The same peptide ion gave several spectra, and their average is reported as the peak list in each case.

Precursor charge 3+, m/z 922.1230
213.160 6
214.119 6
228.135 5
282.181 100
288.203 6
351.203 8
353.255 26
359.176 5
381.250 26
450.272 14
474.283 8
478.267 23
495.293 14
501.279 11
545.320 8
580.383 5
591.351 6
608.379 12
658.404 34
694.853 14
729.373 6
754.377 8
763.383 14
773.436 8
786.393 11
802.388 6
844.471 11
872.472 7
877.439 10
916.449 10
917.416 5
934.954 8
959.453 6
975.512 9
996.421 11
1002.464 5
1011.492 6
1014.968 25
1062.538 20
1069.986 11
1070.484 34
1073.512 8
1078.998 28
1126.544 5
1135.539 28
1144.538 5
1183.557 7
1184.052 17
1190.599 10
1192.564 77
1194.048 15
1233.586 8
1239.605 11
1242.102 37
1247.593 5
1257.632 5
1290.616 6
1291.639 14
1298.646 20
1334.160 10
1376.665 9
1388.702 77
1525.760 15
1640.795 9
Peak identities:
  288.20 y2 +LR
  474.28 y3 +W
  545.32 y4 +A
  658.40 y5 +L
  773.44 y6 +D
  844.47 y7 +A
  975.51 y8 +M
  1062.54 y9 +S
  1190.60 y10 +Q
  1291.64 y11 +T
  1388.70 y12 +P
  694.85 y12 2+
  1525.76 y13 +H
  763.38 y13 2+
  1640.80 y14 +D
  877.44 y15 2+ +I
  934.95 y16 2+ +D
  1014.97 y17 2+ +C(cam)
  1079.00 y18 2+ +Q
  1135.54 y19 2+ +L
  1192.56 y20 2+ +N
  1242.10 y21 2+ +V
  1298.65 y22 2+ +L
  1334.16 y23 2+ +A
  282.18 b3 +PAL
  381.25 b4 +V
  495.29 b5 +N
  608.38 b6 +L
  1011.49 b9 +QC(cam)D
  1239.61 b11 +ID
  1376.67 b12 +H
  754.38 y13-H2O 2+
  1069.99 y18-H2O 2+
  1070.48 y18-NH3 2+
  1126.54 y19-H2O 2+
  1183.56 y20-H2O 2+
  1184.05 y20-NH3 2+
  1233.59 y21-NH3 2+
  478.27 b5-NH3
  591.35 b6-NH3
  353.26 a4
  580.38 a6
  916.45 precursor-NH3 3+
  213.16 int(LV)
  214.12 int(VN)
  228.14 int(NL)
Possible identities:
- PALVNLQC(cam)DIDHPTQSMADLAWLR [99%]
Modified residues: carbamidomethylation on C8; Molecular formula: C120H190N34O37S2; Monoisotopic mass: 2763.3473 Da; Explained intensity: 86%; Bonds covered: 22 of 23; Protein's organism: Escherichia coli

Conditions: Species of origin: Escherichia coli. Note that fragmentation was by HCD.